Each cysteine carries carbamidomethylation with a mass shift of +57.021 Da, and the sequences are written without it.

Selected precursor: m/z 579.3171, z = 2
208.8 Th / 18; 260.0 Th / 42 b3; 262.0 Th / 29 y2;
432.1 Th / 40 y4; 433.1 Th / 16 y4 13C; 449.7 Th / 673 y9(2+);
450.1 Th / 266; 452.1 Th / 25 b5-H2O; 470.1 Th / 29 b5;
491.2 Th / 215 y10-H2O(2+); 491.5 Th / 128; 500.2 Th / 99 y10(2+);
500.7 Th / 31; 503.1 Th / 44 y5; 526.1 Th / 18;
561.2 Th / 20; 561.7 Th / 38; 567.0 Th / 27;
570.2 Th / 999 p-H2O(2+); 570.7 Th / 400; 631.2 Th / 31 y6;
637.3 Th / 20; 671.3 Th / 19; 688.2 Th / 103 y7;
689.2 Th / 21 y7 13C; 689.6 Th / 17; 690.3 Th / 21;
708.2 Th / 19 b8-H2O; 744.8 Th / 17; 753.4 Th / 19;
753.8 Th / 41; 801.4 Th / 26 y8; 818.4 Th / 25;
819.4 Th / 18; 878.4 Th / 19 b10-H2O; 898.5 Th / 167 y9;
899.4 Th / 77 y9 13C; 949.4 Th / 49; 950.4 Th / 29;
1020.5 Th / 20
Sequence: TGTPLGQAGLSR
Match confidence: very high, 99%
Also possible: none
Modified residues: none; Chemical formula: C48H84N16O17; Precursor error: -0.3 ppm; Matched intensity: 68%; Backbone bonds with an ion: 8 of 11; Measured neutral mass: 1156.620 Da

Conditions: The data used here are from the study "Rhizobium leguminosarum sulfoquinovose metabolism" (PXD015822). The analysed material came from Rhizobium cf. leguminosarum. Experimental condition: material: whole cell lysate; treatment: sulfoquinovose. The proteins had been digested by trypsin. MS/MS on LTQ Orbitrap Elite, fragmentation by CID. Low-resolution MS/MS; allow 0.5 m/z on fragment masses.